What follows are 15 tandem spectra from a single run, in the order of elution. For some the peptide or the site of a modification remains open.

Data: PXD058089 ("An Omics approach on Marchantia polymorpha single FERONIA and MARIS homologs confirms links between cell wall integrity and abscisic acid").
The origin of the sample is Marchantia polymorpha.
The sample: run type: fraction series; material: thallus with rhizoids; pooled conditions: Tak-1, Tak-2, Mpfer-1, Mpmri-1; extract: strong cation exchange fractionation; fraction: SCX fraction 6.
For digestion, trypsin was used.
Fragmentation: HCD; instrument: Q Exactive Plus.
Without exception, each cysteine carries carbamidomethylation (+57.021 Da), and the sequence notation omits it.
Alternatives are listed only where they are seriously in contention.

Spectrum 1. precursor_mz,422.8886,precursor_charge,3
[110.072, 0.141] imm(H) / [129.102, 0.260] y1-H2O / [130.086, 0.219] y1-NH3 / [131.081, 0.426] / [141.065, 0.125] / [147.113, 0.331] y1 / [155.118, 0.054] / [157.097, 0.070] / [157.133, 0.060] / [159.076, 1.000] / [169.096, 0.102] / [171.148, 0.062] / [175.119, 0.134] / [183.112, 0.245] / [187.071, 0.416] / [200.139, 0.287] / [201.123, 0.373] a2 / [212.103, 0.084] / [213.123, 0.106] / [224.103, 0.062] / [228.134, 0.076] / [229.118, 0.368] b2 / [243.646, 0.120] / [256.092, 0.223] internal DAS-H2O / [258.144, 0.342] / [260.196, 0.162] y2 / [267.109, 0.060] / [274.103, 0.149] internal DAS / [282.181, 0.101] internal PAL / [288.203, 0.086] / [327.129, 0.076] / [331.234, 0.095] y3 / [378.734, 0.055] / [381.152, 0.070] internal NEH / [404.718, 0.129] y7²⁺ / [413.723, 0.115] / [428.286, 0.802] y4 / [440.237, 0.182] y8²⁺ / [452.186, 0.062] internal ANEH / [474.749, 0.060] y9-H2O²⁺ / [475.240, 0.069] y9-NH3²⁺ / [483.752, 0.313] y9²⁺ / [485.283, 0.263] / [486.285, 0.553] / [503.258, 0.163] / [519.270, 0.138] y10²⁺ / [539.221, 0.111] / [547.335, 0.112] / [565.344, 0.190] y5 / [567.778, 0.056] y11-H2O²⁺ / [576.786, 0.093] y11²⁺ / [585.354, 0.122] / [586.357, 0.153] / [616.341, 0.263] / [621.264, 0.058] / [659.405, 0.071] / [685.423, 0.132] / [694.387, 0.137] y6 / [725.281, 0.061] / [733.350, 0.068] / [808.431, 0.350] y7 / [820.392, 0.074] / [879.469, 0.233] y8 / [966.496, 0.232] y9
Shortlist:
  IDASANEHPALK selected as M+1 (0.99)
Mods: none; Matched intensity: 47%; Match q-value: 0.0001; Measured neutral mass: 1265.644 Da (M+1 peak); Order not shown by the fragments: none

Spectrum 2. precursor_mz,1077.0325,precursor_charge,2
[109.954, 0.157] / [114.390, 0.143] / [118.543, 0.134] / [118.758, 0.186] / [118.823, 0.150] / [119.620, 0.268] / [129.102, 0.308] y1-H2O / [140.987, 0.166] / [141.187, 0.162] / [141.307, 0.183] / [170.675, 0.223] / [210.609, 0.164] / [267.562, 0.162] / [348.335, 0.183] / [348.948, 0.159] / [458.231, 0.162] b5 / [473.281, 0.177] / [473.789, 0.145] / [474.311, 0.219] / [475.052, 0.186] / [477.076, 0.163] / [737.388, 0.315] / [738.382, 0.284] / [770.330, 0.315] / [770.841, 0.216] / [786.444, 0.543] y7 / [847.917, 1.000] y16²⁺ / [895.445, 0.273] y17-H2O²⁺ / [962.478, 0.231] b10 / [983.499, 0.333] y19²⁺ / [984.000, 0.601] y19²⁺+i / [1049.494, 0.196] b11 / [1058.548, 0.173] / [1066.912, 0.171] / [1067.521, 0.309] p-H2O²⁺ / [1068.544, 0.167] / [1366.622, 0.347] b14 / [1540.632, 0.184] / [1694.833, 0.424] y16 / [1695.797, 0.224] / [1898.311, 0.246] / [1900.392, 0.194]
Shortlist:
  ADTGLPNGHVSSTEPGEEVKK selected as M+1 (0.85)
Mods: none; Matched intensity: 45%; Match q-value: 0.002; Measured neutral mass: 2152.050 Da (M+1 peak); Order not shown by the fragments: A1-D2, T3-L5, P6-V10, S12-E14, P15-K21

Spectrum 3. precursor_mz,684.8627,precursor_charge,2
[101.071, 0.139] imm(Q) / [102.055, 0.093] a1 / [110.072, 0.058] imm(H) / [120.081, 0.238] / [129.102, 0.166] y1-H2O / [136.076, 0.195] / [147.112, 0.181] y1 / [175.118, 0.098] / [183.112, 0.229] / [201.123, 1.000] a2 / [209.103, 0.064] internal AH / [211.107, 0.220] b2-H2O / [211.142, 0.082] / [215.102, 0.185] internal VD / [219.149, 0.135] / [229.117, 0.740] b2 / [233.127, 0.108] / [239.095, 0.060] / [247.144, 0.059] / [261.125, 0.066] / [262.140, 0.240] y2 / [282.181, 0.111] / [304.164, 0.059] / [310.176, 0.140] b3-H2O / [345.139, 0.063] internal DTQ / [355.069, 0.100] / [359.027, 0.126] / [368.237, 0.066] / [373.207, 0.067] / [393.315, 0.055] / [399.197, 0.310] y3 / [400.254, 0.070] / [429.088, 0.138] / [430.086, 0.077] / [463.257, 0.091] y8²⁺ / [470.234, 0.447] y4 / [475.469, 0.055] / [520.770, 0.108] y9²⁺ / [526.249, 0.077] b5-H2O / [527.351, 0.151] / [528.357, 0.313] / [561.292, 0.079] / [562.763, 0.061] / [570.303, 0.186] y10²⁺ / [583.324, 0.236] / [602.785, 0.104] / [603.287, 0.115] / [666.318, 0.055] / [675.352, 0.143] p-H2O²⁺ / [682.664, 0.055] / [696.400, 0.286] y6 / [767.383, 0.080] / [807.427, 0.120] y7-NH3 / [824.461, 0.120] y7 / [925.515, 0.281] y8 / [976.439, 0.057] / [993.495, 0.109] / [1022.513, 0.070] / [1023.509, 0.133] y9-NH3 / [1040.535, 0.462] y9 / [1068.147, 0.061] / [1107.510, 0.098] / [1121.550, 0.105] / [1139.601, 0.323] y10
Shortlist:
  EVVDTQLIAHDK selected as M+1 (0.99)
Mods: none; Matched intensity: 62%; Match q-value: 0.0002; Measured neutral mass: 1367.711 Da (M+1 peak); Order not shown by the fragments: E1-V2

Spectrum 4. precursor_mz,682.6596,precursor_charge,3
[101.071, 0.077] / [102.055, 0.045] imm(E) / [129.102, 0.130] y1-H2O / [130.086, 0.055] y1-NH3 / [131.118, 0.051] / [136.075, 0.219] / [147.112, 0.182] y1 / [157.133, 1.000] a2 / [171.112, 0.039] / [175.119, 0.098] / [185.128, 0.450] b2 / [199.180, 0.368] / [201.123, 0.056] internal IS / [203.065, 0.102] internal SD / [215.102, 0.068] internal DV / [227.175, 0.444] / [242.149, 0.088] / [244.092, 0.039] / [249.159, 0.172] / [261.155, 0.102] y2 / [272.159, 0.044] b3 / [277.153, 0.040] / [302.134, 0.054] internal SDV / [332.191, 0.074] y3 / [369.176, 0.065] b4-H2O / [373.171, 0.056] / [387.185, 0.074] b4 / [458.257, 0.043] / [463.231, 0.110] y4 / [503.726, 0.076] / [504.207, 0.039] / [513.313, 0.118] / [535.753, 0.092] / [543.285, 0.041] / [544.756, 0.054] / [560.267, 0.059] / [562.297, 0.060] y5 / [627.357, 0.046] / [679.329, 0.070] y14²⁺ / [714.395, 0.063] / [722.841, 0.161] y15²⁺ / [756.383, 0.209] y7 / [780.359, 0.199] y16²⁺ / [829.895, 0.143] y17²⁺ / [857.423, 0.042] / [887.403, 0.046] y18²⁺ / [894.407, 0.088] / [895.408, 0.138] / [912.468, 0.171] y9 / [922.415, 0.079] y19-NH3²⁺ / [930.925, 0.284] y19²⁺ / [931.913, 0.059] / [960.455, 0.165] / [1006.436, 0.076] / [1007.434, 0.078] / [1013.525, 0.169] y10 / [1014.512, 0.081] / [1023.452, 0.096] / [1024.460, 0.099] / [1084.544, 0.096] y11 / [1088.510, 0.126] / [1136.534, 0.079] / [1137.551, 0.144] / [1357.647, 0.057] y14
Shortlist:
  AISDVDSGSEATGVGHVMANK selected as M+1 (0.99)
Mods: none; Matched intensity: 55%; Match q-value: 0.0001; Measured neutral mass: 2044.957 Da (M+1 peak); Order not shown by the fragments: A1-I2, G8-E10, G13-V14, G15-H16

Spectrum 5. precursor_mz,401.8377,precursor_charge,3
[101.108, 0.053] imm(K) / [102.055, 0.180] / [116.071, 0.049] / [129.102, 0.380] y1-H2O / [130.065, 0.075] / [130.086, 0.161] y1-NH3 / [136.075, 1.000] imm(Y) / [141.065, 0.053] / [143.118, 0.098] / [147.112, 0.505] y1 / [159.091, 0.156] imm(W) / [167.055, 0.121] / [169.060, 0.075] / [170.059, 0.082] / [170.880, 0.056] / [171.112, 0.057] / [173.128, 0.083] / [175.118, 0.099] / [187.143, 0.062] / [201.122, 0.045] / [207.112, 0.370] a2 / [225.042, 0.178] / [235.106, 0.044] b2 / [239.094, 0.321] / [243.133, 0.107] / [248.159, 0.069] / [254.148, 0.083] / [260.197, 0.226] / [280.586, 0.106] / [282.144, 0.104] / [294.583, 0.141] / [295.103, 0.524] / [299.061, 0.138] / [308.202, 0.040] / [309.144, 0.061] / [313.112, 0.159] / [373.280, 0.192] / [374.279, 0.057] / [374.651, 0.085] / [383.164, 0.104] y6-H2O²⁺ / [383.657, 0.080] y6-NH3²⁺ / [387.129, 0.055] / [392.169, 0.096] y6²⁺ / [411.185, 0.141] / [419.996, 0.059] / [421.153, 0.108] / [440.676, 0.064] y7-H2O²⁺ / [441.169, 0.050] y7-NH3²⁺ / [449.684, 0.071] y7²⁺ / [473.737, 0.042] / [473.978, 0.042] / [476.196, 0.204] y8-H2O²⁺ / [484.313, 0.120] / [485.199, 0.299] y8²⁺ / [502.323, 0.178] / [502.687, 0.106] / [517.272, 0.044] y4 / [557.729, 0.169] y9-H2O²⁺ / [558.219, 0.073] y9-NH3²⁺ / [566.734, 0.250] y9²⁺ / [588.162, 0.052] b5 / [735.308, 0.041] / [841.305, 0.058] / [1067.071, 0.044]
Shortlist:
  AYADEVPSWK and a calcium ion in place of two protons (+37.947 Da), position not fixed by the fragments (0.90)
Measured neutral mass: 1202.491 Da

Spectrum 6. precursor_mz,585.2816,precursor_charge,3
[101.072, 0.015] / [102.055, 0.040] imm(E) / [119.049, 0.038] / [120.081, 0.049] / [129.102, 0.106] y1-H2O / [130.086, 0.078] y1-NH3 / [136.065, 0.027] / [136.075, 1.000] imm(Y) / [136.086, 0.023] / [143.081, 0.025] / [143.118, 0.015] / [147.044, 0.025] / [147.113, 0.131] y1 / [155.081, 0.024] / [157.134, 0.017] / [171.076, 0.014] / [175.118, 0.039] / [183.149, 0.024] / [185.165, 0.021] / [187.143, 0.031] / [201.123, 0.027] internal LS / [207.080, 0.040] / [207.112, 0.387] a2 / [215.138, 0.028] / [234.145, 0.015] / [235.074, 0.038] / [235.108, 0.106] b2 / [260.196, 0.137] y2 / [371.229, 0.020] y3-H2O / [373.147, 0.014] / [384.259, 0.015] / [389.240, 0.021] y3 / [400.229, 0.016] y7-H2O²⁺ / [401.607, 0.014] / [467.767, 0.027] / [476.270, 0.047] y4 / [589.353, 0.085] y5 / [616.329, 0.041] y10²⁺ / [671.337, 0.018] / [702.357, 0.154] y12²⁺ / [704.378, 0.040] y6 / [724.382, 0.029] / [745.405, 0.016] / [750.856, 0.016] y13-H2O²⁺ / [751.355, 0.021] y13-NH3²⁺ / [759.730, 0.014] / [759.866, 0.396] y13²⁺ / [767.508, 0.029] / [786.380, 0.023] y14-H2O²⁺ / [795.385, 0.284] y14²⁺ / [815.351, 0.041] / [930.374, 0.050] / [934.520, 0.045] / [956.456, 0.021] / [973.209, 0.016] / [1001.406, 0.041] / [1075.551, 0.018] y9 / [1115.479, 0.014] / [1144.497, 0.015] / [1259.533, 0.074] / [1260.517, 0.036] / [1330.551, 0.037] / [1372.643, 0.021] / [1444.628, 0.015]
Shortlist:
  YADGDREELDLSELK selected as M+1 (0.99)
Mods: none; Matched intensity: 74%; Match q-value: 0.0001; Measured neutral mass: 1752.823 Da (M+1 peak); Order not shown by the fragments: G4-D5, E7-L9

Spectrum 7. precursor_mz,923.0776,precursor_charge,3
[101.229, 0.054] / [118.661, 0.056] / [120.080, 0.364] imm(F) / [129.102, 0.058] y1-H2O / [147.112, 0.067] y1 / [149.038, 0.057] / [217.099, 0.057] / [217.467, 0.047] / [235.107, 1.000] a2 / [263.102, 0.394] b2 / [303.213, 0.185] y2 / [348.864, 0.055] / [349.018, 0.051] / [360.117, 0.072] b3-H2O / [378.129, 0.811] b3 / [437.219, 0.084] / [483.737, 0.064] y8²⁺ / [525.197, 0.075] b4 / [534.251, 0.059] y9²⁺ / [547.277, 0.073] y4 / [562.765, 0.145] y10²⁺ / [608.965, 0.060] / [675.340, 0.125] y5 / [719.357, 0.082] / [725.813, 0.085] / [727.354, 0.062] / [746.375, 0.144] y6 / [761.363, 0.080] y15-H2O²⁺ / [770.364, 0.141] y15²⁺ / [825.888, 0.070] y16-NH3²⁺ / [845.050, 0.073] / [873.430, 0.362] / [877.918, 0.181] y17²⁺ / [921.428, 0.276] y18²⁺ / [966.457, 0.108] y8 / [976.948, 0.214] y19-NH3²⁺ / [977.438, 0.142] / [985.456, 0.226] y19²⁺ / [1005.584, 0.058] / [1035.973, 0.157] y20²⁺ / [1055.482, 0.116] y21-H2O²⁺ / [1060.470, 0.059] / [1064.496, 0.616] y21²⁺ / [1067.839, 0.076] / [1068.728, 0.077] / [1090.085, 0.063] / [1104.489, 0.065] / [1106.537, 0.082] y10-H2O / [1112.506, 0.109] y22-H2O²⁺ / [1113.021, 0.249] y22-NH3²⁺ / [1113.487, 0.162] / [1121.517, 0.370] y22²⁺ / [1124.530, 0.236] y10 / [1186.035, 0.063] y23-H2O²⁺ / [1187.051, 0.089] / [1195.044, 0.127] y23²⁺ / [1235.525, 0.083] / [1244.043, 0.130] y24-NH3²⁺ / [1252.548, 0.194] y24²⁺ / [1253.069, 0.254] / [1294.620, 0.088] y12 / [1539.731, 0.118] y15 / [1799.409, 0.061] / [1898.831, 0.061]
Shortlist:
  DFDFNGTQSSQSGTGLGTGYAQEDRK selected as M+1 (0.99)
Mods: none; Matched intensity: 76%; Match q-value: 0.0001; Measured neutral mass: 2766.211 Da (M+1 peak); Order not shown by the fragments: D1-F2, S10-Q11, S12-T14, G15-L16, G19-Y20, E23-D24

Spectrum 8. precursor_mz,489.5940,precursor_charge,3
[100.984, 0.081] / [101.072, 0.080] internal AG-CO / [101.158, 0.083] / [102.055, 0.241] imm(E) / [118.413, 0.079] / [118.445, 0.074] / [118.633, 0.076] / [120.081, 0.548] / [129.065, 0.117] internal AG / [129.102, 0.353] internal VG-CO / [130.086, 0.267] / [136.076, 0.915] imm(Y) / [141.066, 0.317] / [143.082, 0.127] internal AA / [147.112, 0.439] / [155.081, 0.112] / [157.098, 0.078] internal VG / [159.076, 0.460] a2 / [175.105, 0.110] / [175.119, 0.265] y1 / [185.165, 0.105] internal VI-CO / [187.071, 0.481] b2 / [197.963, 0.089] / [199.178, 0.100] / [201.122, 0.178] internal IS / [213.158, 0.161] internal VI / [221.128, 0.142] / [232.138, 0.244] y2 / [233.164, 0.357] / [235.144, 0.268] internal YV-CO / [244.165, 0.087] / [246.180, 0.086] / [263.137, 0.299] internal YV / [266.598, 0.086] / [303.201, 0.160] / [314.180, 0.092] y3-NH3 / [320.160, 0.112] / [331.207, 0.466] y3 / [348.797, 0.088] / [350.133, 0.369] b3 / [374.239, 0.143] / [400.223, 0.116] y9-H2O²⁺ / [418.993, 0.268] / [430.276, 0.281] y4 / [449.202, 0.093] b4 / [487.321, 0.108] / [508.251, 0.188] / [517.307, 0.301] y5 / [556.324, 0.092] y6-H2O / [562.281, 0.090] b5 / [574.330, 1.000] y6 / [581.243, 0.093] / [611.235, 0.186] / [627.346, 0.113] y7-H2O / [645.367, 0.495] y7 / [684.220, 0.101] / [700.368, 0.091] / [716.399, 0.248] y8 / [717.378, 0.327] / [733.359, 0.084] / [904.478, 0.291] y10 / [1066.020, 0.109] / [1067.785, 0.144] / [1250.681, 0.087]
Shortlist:
  GEYVISTAAGSVVGR selected as M+1 (0.99)
Mods: none; Matched intensity: 61%; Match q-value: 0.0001; Measured neutral mass: 1465.760 Da (M+1 peak); Order not shown by the fragments: G1-E2, S6-T7

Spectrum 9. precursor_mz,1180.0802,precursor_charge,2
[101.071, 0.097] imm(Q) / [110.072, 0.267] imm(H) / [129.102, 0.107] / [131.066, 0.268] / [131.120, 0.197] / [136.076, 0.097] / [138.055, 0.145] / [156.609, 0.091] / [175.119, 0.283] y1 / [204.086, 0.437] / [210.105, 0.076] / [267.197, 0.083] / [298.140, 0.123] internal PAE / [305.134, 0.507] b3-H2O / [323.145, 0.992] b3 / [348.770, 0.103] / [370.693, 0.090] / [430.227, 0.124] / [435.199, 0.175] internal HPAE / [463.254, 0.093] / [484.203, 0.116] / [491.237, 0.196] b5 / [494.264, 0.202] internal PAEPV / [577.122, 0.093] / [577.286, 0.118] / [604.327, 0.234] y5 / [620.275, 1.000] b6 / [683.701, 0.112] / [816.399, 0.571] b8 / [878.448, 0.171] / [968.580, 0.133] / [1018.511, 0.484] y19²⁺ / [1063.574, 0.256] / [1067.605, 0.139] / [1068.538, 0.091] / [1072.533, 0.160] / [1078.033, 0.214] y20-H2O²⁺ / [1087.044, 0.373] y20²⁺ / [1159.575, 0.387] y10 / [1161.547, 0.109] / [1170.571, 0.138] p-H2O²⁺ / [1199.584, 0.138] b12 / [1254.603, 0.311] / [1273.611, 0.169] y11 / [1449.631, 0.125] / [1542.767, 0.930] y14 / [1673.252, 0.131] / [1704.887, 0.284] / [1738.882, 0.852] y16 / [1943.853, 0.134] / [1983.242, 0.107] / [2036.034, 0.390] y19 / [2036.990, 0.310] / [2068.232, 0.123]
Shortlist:
  GQHPAEPVPTANPETVEGMLQR selected as M+1 (0.90)
Mods: none; Matched intensity: 64%; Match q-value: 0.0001; Measured neutral mass: 2358.146 Da (M+1 peak); Order not shown by the fragments: G1-Q2, P4-A5, P7-V8, P9-A11, P13-E17, G18-Q21

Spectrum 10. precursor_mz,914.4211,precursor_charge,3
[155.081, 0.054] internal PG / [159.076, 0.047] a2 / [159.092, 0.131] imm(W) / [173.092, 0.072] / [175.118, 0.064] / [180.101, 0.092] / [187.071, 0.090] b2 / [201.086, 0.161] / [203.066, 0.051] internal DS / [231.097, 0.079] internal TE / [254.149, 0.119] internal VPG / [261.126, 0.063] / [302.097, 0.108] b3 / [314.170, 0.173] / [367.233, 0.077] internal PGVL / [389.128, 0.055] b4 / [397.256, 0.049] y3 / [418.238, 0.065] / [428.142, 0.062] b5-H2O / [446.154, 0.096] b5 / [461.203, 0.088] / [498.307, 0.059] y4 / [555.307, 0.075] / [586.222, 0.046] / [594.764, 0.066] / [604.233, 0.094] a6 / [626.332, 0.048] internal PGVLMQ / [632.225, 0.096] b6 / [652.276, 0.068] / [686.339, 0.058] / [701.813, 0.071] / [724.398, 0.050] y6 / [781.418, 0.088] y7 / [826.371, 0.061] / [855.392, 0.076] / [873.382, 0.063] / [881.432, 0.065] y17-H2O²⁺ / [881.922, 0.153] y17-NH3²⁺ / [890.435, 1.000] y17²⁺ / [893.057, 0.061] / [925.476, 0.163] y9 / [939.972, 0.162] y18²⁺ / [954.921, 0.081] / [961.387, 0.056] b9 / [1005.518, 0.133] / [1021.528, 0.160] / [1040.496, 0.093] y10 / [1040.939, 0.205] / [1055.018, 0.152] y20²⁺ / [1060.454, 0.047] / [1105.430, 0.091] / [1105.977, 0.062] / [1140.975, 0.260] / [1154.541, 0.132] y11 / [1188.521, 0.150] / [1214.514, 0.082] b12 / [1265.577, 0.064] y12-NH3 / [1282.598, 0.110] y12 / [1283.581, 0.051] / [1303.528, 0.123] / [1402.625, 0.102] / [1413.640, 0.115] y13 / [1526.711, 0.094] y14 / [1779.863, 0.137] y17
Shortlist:
  ADDSGWTEVPGVLMQNDGSGPETHLK selected as M+1 (0.99)
Mods: none; Matched intensity: 58%; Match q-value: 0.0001; Measured neutral mass: 2740.241 Da (M+1 peak); Order not shown by the fragments: A1-D2, T7-E8, P10-V12, G18-S19, P21-E22, H24-K26

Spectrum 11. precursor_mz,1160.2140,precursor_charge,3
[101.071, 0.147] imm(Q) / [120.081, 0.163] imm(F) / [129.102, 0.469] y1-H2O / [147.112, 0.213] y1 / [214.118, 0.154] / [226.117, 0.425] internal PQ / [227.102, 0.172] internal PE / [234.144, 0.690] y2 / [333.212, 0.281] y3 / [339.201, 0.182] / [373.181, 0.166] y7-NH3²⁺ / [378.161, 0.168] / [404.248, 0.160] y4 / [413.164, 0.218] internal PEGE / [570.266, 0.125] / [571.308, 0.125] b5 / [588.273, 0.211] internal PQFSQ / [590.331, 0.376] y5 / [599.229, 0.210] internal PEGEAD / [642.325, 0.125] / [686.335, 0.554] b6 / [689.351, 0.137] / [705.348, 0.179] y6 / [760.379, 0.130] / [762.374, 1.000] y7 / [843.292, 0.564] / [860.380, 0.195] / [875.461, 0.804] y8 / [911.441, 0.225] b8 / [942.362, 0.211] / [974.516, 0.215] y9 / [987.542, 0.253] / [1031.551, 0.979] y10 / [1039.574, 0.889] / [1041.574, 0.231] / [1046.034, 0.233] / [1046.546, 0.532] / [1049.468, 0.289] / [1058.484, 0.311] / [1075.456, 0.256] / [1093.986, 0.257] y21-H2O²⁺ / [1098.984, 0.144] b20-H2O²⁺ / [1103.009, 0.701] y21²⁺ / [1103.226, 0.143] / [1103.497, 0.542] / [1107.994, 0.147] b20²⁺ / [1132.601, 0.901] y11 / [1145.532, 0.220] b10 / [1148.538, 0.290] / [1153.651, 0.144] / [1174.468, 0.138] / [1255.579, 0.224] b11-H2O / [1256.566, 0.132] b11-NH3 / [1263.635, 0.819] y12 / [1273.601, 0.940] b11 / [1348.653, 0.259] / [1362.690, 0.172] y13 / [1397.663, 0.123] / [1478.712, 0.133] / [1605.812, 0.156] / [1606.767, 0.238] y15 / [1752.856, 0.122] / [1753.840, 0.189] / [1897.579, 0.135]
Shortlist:
  VVKEDDPQFSQPEGEADEDVMTGVLGDWAVSK selected as M+1 (0.90)
Mods: none; Matched intensity: 64%; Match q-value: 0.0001; Measured neutral mass: 3477.620 Da (M+1 peak); Order not shown by the fragments: V1-D5, P7-Q8, F9-S10, P12-D17, E18-D19

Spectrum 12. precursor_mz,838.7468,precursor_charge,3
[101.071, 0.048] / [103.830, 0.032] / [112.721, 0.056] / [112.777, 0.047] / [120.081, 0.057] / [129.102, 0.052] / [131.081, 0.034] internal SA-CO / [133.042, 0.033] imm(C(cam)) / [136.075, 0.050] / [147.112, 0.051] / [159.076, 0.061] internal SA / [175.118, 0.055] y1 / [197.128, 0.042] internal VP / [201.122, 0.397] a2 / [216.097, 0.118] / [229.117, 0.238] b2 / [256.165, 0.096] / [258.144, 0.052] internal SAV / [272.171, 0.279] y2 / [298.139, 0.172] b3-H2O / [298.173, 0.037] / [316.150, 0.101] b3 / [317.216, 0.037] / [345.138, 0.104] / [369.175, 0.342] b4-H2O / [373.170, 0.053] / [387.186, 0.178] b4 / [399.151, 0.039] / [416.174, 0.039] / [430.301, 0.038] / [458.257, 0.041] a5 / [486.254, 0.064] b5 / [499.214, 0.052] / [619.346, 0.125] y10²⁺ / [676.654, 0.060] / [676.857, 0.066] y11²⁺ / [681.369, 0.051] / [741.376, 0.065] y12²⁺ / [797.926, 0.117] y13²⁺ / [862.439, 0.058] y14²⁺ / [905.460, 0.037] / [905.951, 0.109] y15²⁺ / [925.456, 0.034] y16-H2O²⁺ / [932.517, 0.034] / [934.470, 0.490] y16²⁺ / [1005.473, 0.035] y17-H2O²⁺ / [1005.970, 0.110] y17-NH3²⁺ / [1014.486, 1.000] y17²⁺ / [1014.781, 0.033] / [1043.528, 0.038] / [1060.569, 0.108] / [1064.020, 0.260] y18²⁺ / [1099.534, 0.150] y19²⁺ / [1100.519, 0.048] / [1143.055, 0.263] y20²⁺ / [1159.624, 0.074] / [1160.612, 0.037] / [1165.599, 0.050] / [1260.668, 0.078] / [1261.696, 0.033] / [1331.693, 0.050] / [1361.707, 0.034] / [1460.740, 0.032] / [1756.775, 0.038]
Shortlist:
  DISAVCGSELEDLLEVPREEPR selected as M+1 (0.99)
Mods: only the fixed ones; Matched intensity: 73%; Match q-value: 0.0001; Measured neutral mass: 2513.219 Da (M+1 peak); Order not shown by the fragments: D1-I2, L13-E20

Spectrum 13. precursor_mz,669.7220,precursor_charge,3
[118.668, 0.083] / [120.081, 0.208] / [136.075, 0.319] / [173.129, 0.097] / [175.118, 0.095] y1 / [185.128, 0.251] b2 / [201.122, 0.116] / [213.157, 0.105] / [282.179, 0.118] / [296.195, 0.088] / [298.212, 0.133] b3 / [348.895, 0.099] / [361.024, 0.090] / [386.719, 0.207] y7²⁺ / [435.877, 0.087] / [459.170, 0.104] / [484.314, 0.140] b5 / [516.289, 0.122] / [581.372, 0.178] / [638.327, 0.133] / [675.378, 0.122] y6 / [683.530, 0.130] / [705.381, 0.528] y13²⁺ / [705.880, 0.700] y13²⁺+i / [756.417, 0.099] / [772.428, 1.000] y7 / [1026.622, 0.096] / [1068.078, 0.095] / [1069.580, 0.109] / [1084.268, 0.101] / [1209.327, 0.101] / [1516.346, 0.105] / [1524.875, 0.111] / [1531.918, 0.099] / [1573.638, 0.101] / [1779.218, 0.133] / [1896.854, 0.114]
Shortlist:
  IAIVSLPPLGCLPSQITAR selected as M+1 (0.90)
Mods: only the fixed ones; Matched intensity: 49%; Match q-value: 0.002; Measured neutral mass: 2006.144 Da (M+1 peak); Order not shown by the fragments: I1-A2, V4-S5, P7-L12, S14-A18

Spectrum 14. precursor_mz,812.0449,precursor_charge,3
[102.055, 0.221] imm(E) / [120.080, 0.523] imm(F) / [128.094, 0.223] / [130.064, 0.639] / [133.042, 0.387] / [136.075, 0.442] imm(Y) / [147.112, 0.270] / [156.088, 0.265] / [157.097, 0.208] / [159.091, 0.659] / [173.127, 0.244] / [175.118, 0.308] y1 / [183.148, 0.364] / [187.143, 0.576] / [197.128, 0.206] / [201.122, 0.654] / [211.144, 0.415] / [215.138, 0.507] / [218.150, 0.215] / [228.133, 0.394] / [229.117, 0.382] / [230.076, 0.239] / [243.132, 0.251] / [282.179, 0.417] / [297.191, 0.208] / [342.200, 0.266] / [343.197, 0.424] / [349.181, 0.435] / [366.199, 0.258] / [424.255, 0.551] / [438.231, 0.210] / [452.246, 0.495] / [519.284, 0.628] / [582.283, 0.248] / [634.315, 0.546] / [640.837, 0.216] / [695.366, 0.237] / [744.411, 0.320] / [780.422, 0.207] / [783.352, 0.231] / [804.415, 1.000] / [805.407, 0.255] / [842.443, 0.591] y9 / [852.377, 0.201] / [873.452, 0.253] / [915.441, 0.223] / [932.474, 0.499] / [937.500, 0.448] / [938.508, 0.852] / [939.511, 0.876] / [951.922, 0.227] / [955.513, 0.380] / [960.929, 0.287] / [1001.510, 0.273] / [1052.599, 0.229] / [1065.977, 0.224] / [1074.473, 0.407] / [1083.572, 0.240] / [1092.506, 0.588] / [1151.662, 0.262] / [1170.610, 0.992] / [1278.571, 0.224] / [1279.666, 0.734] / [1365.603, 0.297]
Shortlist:
  MHGGQDFYAANEDRGARAPAGSR (0.25)
  VQM(ox)DNPNDDPTISSTLASDLQR selected as M+1 (0.15)
Measured neutral mass: 2433.113 Da

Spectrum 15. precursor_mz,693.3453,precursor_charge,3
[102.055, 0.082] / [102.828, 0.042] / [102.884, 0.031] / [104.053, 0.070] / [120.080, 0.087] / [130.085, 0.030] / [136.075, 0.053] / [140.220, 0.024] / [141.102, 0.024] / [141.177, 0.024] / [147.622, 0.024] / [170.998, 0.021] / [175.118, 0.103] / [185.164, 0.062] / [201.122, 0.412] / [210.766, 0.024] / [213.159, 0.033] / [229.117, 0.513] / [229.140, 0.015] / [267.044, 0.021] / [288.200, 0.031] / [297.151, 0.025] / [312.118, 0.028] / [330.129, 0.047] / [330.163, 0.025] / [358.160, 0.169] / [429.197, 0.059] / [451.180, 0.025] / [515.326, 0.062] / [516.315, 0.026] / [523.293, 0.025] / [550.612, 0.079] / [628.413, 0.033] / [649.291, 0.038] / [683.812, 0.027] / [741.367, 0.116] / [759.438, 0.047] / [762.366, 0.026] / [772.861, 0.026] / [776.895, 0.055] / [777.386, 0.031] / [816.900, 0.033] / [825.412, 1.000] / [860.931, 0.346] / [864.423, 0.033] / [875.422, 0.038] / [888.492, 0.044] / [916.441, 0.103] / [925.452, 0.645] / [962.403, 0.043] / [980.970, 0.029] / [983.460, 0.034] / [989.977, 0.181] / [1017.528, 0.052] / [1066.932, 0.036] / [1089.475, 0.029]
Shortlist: no confident match
Measured neutral mass: 2077.014 Da